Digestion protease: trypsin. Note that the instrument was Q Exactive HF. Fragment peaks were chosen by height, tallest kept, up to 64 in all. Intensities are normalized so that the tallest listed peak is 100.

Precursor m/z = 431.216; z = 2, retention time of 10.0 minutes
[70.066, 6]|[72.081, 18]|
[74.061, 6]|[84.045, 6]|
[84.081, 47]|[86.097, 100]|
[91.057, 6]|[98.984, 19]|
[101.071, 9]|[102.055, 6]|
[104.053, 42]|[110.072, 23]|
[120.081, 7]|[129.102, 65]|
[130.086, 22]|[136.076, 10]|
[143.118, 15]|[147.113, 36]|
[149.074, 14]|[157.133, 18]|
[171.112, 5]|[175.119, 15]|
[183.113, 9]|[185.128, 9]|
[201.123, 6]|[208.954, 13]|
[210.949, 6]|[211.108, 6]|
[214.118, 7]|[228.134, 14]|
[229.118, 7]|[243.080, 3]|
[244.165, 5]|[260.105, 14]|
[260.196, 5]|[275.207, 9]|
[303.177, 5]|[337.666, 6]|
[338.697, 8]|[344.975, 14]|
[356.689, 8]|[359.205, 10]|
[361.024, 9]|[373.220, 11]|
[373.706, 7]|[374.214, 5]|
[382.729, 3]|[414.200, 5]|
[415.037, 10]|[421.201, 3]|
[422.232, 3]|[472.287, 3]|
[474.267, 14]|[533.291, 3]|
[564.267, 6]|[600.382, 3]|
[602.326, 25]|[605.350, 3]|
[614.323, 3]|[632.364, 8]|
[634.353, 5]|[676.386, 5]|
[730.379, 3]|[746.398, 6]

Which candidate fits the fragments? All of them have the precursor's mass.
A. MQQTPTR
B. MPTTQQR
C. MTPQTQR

MQQTPTR, candidate A.

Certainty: almost certain
Ion assignments: immonium P = 70.066; immonium T = 74.061; immonium Q-NH3 = 84.045; immonium Q = 101.071; immonium M = 104.053; y1 = 175.119; b2-NH3 = 243.080; b2 = 260.105; y6-H2O²⁺ = 356.689; y3 = 373.220; y4 = 474.267; y5 = 602.326; y6 = 730.379